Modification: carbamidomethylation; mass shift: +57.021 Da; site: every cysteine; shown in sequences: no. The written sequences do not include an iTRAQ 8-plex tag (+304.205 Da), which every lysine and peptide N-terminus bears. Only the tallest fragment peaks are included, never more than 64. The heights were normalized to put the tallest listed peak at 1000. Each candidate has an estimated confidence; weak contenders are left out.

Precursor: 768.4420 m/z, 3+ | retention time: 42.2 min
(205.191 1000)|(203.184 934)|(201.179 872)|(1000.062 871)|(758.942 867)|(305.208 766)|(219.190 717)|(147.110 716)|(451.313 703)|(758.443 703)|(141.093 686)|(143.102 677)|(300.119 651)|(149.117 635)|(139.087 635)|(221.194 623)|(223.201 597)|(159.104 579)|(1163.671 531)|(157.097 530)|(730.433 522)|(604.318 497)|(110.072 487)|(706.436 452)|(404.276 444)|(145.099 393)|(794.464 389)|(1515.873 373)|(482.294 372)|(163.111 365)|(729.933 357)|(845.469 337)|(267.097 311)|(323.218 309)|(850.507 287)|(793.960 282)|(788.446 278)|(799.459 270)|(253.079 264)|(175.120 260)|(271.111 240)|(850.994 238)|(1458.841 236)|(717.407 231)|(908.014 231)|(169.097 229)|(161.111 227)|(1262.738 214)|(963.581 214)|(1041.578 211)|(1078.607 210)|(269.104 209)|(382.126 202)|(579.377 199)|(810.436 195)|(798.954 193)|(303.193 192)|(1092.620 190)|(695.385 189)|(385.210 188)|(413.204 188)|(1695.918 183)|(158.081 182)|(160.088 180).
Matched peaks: 451.313 = y1 | 706.436 = y4 | 963.581 = y6 | 482.294 = y6++ | 1092.620 = y7 | 1163.671 = y8 | 1262.738 = y9 | 1458.841 = y11 | 729.933 = y11++ | 1515.873 = y12 | 758.443 = y12++ | 793.960 = y13++ | 850.507 = y14++ | 908.014 = y15++ | 604.318 = b3 | 717.407 = b4 | 788.446 = b5 | 845.469 = b6 | 1041.578 = b8 | 799.459 = b13++ | 730.433 = y11++ isotope | 758.942 = y12++ isotope | 794.464 = y13++ isotope
Shortlist:
1. PSDLAGPVVAETRPGTK (confidence 99%)
Monoisotopic mass: 2302.3106 Da
Error: -2.8 ppm
Share of listed intensity explained: 33%
Bonds covered: 11 of 16
Neutral mass: 2302.304 Da
Order not fixed by the main ion series: P1-S2, P7-V8, T12-R13, P14-T16

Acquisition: Organism: Sus scrofa domesticus. Sample details: run type: fraction series; strain: Duroc x Landrace x Large White crossbred; material: longissimus dorsi skeletal muscle; multiplexed diets: control (1.31% lysine), lysine deficiency (0.83% lysine), lysine rescue, pooled reference; fraction: 14. The proteins had been digested by trypsin. The peptide ions were fragmented by HCD; the mass spectrometer was Orbitrap Fusion.